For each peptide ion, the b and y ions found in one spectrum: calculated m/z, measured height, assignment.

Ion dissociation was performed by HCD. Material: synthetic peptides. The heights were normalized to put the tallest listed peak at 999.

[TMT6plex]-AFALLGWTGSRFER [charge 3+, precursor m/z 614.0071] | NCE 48
175.119;509 <y1>,
226.119;20 <y3++>,
301.207;420 <b1>,
304.162;60 <y2>,
376.196;30 <y6++>,
426.720;20 <y7++>,
448.276;649 <b2>,
451.230;100 <y3>,
519.313;999 <b3>,
548.270;30 <y9++>,
604.812;20 <y10++>,
632.397;430 <b4>,
745.481;70 <b5>,
751.385;20 <y6>,
802.502;90 <b6>,
852.432;10 <y7>,
1095.533;10 <y9>

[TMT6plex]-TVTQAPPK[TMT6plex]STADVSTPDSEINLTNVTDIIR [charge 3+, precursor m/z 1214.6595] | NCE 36
175.119;160 <y1>,
288.203;40 <y2>,
331.218;250 <b1>,
401.287;340 <y3>,
430.286;250 <b2>,
516.314;50 <y4>,
531.334;190 <b3>,
617.362;70 <y5>,
641.400;190 <b8++>,
659.393;460 <b4>,
684.916;100 <b9++>,
716.430;60 <y6>,
730.430;689 <b5>,
735.440;80 <b10++>,
770.959;100 <b11++>,
827.482;40 <b6>,
828.472;999 <b12++>,
830.473;120 <y7>,
850.447;30 <y15++>,
878.006;220 <b13++>,
921.522;230 <b14++>,
931.521;160 <y8>,
972.046;260 <b15++>,
1044.605;90 <y9>,
1078.086;160 <b17++>,
1121.602;30 <b18++>,
1158.648;180 <y10>,
1186.123;90 <b19++>,
1242.665;40 <b20++>,
1271.732;140 <y11>,
1299.687;60 <b21++>,
1356.229;20 <b22++>,
1359.722;30 <y23++>,
1400.774;30 <y12>,
1408.248;50 <y24++>,
1456.774;250 <y25++>,
1487.806;260 <y13>,
1492.293;50 <y26++>,
1602.833;30 <y14>,
1606.846;30 <y28++>,
1699.886;230 <y15>,
1734.430;20 <b29++>,
1800.934;30 <y16>,
1887.966;60 <y17>,
1987.034;60 <y18>

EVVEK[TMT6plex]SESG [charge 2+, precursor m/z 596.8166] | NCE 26
163.071;270 <y2>,
229.118;669 <b2>,
328.187;160 <b3>,
407.747;160 <b5++>,
451.263;120 <b6++>,
482.761;500 <y7++>,
515.785;220 <b7++>,
559.301;130 <b8++>,
736.404;400 <y5>,
814.487;420 <b5>,
865.446;909 <y6>,
964.515;999 <y7>,
1030.562;130 <b7>

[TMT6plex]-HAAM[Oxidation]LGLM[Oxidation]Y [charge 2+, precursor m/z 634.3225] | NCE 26
182.081;30 <y1>,
328.673;130 <b4++>,
329.117;649 <y2>,
367.229;50 <b1>,
385.215;90 <b5++>,
413.726;999 <b6++>,
438.266;110 <b2>,
442.201;70 <y3>,
470.268;719 <b7++>,
499.222;40 <y4>,
509.303;120 <b3>,
543.786;909 <b8++>,
612.306;60 <y5>,
656.339;260 <b4>,
759.342;20 <y6>,
769.423;300 <b5>,
826.444;420 <b6>,
939.528;699 <b7>,
1086.564;30 <b8>

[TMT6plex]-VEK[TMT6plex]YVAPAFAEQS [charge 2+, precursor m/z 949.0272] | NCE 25
106.050;40 <y1>,
234.108;350 <y2>,
329.239;180 <b1>,
363.151;190 <y3>,
434.188;90 <y4>,
458.281;170 <b2>,
574.858;589 <b6++>,
581.257;140 <y5>,
623.384;60 <b7++>,
658.903;490 <b8++>,
732.437;450 <b9++>,
749.346;999 <y7>,
767.955;460 <b10++>,
815.539;90 <b3>,
820.384;420 <y8>,
832.477;440 <b11++>,
896.506;190 <b12++>,
978.602;200 <b4>,
1077.671;500 <b5>,
1148.708;739 <b6>,
1316.798;90 <b8>,
1463.866;90 <b9>

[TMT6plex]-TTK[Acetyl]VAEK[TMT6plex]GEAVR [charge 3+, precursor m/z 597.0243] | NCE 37
175.119;999 <y1>,
274.187;40 <y2>,
301.689;100 <b3++>,
331.218;210 <b1>,
345.224;360 <y3>,
351.223;60 <b4++>,
386.742;50 <b5++>,
432.266;70 <b2>,
444.777;370 <y6++>,
474.267;30 <y4>,
509.298;80 <y7++>,
531.289;110 <y5>,
544.817;180 <y8++>,
594.351;190 <y9++>,
602.371;360 <b3>,
629.892;210 <b7++>,
658.403;140 <b8++>,
679.404;170 <y10++>,
701.440;240 <b4>,
722.924;699 <b9++>,
729.927;360 <y11++>,
758.443;719 <b10++>,
772.477;130 <b5>,
807.977;569 <b11++>,
888.546;40 <y6>,
901.519;140 <b6>,
1088.626;80 <y8>,
1187.695;40 <y9>

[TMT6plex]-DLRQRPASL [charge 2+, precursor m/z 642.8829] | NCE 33
219.134;10 <y2>,
345.197;110 <b1>,
387.224;30 <y4>,
414.246;60 <y7++>,
449.775;120 <b5++>,
470.788;999 <y8++>,
533.820;20 <b7++>,
543.325;20 <y5>,
577.336;50 <b8++>,
614.382;20 <b3>,
671.383;30 <y6>,
898.542;20 <b5>,
940.569;60 <y8>

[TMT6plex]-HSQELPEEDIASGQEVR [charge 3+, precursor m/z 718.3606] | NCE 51
175.119;569 <y1>,
184.118;190 <b1++>,
227.634;70 <b2++>,
274.187;390 <y2>,
291.664;190 <b3++>,
356.185;110 <b4++>,
367.229;999 <b1>,
403.230;40 <y3>,
454.261;619 <b2>,
531.289;20 <y4>,
582.320;579 <b3>,
588.310;120 <y5>,
675.342;180 <y6>,
711.362;679 <b4>,
746.379;230 <y7>,
824.446;80 <b5>,
859.463;110 <y8>,
974.490;40 <y9>,
1103.533;20 <y10>,
1232.575;20 <y11>,
1329.628;10 <y12>

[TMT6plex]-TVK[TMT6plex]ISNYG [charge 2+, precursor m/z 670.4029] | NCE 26
239.103;30 <y2>,
331.218;150 <b1>,
353.146;10 <y3>,
430.286;110 <b2>,
440.178;20 <y4>,
450.818;380 <b4++>,
494.334;270 <b5++>,
551.355;839 <b6++>,
632.887;999 <b7++>,
787.544;60 <b3>,
900.628;50 <b4>,
910.520;160 <y6>,
987.660;40 <b5>,
1009.588;170 <y7>,
1101.703;20 <b6>

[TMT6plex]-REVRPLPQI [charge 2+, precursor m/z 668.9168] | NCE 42
132.102;40 <y1>,
260.160;160 <y2>,
357.213;999 <y3>,
385.745;80 <b4++>,
386.271;270 <b1>,
411.763;80 <y7++>,
434.272;90 <b5++>,
470.297;110 <y4>,
490.814;150 <b6++>,
515.314;120 <b2>,
539.340;160 <b7++>,
567.350;130 <y5>,
603.369;310 <b8++>,
614.382;70 <b3>,
723.451;80 <y6>,
822.520;290 <y7>,
951.562;310 <y8>

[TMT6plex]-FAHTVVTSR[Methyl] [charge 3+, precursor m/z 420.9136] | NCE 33
189.135;310 <y1>,
276.167;60 <y2>,
293.171;539 <b3++>,
343.695;360 <b4++>,
377.214;350 <y3>,
393.229;40 <b5++>,
448.276;949 <b2>,
476.283;999 <y4>,
575.351;450 <y5>,
585.335;240 <b3>,
676.399;310 <y6>,
686.382;50 <b4>

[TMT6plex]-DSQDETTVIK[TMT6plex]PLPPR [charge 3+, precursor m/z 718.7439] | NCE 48
175.119;729 <y1>,
272.172;240 <y2>,
345.197;649 <b1>,
369.224;589 <y3>,
432.229;350 <b2>,
482.309;70 <y4>,
560.288;290 <b3>,
579.361;470 <y5>,
675.315;999 <b4>,
788.435;60 <b10++>,
804.357;300 <b5>,
905.405;170 <b6>,
936.619;90 <y6>,
1006.453;120 <b7>,
1049.703;40 <y7>,
1105.521;70 <b8>,
1148.772;30 <y8>,
1218.605;30 <b9>

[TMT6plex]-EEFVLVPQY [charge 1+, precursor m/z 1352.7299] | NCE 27
407.193;30 <y3>,
488.255;30 <b2>,
635.324;70 <b3>,
734.392;190 <b4>,
847.476;569 <b5>,
946.545;999 <b6>,
1171.656;10 <b8>

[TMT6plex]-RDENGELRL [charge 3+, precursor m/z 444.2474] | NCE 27
132.102;90 <y1>,
251.153;360 <b2++>,
288.203;210 <y2>,
315.674;230 <b3++>,
372.696;110 <b4++>,
401.206;170 <b5++>,
401.287;629 <y3>,
465.728;999 <b6++>,
522.270;170 <b7++>,
530.330;60 <y4>,
701.394;120 <y6>,
830.437;60 <y7>